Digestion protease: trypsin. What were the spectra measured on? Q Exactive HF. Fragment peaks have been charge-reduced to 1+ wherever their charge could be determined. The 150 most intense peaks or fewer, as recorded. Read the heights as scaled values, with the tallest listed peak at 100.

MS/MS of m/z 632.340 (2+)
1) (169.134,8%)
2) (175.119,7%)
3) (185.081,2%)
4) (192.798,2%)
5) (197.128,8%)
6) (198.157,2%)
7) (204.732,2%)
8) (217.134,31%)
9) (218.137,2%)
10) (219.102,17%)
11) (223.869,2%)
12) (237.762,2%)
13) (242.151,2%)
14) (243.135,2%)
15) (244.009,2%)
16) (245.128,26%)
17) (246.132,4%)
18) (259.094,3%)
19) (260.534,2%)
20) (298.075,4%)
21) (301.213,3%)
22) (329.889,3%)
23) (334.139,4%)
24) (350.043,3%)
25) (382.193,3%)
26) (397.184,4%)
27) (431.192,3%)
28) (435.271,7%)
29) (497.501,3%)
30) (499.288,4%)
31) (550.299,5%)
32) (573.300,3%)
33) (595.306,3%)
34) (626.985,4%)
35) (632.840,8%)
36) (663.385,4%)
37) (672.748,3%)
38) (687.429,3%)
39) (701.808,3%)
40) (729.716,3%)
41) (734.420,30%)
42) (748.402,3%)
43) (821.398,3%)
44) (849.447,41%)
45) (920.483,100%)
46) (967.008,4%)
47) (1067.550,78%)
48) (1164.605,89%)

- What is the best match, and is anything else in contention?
  VPFADALDLFR (confident)

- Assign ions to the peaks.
  - a2, 169.134
- y1, 175.119
- b2, 197.128
- internal PF-CO, 217.134
- internal PF-CO M+1, 218.137
- internal PF, 245.128
- internal PF M+1, 246.132
- internal FAD, 334.139
- internal PFAD, 431.192
- y3, 435.271
- y4, 550.299
- y5, 663.385
- y6, 734.420
- y7, 849.447
- y8, 920.483
- y9, 1067.550
- y10, 1164.605

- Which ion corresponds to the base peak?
  The identity of the m/z 920.483 peak is y8: the last 8 residues (ADALDLFR), charge 1+.

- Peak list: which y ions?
  y1, y3, y4, y5, y6, y7, y8, y9 and y10.

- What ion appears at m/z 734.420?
  Peak m/z 734.420 -> y6: the last 6 residues (ALDLFR), charge 1+.

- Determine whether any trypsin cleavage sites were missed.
  No missed sites.